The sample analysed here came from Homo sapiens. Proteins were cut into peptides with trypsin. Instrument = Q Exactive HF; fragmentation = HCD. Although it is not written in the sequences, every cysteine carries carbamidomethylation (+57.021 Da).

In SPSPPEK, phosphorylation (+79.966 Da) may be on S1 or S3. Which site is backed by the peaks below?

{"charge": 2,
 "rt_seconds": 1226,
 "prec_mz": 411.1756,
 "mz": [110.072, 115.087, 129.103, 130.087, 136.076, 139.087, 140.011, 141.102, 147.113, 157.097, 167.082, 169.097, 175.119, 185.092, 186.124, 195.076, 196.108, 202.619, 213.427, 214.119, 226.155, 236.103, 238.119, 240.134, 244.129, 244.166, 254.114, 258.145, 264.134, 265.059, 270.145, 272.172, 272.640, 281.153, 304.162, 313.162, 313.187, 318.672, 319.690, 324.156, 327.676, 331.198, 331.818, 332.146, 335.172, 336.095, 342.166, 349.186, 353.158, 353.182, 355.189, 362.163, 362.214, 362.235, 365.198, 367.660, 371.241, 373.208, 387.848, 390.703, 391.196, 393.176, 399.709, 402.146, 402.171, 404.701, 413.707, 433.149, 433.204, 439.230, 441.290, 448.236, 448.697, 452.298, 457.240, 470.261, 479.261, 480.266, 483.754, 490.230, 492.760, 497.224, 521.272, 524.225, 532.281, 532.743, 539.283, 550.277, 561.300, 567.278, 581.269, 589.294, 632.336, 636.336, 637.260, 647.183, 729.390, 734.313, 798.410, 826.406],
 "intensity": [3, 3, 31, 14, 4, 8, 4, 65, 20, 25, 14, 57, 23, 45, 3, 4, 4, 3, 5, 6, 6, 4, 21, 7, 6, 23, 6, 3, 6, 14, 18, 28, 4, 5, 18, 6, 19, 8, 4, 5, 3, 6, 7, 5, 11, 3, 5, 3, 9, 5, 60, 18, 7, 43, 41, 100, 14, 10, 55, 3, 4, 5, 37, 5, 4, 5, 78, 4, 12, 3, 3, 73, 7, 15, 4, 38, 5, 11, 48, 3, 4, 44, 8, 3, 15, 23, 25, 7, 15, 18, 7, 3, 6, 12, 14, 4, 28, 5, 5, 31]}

The site is S3, that is, SPS[+79.9663]PPEK. It is S3, and not S1, that fits b(2) at 185.092, y(6) 2+ at 367.660 and y(5) at 637.260.

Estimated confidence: 99%
Fragment matches: 129.103 is y(1)-H2O; 130.087 is y(1)-NH3; 147.113 is y(1); 157.097 is a(2); 167.082 is b(2)-H2O; 185.092 is b(2); 254.114 is b(3)-H3PO4; 258.145 is y(2)-H2O; 270.145 is y(5)-H3PO4 2+; 318.672 is y(6)-H3PO4 2+; 324.156 is int(PPE); 367.660 is y(6) 2+; 373.208 is y(3); 402.171 is prec-H2O 2+; 470.261 is y(4); 539.283 is y(5)-H3PO4; 636.336 is y(6)-H3PO4; 637.260 is y(5); 734.313 is y(6)